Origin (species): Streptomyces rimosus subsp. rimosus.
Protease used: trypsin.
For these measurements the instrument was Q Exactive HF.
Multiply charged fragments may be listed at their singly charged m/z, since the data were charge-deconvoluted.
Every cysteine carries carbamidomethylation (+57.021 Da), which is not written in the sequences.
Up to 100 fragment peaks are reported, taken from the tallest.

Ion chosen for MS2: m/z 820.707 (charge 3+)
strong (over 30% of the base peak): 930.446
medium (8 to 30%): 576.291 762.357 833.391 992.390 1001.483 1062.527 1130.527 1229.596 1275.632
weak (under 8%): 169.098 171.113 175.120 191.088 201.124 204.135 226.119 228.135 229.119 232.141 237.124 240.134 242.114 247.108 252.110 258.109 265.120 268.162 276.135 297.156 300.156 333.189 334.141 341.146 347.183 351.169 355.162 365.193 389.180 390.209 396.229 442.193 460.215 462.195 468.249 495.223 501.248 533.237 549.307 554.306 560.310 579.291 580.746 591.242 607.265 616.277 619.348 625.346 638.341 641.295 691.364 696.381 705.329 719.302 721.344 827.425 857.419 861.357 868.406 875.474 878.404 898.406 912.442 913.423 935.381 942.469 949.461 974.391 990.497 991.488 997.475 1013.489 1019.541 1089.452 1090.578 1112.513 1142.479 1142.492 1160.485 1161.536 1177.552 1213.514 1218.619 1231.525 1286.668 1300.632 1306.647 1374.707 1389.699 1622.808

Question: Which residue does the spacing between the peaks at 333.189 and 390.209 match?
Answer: The distance between the peaks is 57.020, which fits the residue mass of glycine (G), 57.021.

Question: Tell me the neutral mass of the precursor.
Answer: That works out to 2459.099 Da: (m/z − 1.00728) × 3.

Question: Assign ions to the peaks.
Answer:
- y1, 175.12
- y2, 232.14
- y3, 333.19
- y4, 390.21
- y5, 576.29
- y6, 705.33
- y7, 762.36
- y8, 833.39
- y9, 930.45
- y10, 1001.48
- y10 2+, 501.25
- y11, 1130.53
- y12, 1229.60
- y13, 1300.63
- b3, 334.14
- b4, 462.20
- b5, 591.24
- b6, 719.30
- b8, 935.38
- b9, 992.39
- b10, 1089.45
- b11, 1160.49
- b12, 1231.53
- y9-H2O, 912.44
- y9-NH3, 913.42
- y11-H2O, 1112.51
- b9-H2O, 974.39
- b11-H2O, 1142.48
- b12-H2O, 1213.51
- int. PA, 169.10
- int. AV, 171.11
- int. VE-CO, 201.12
- int. GPA, 226.12
- int. VE, 229.12
- int. PAA, 240.13
- int. QE, 258.11
- int. FQ, 276.14
- int. GPAA, 297.16
- int. AVE, 300.16
- int. DGPA, 341.15
- int. PAGE, 355.16
- int. PAAVE, 468.25
- int. FQEQ, 533.24

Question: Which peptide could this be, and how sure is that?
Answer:
* ADFQEQTDGPAAVEAPAGEWGTGR, probability 99%

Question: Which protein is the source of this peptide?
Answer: histidine kinase (barA1, A0ABY3YRU7), residues 1110 to 1133.

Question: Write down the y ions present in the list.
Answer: y1, y2, y3, y4, y5, y6, y7, y8, y9, y10, y11, y12 and y13.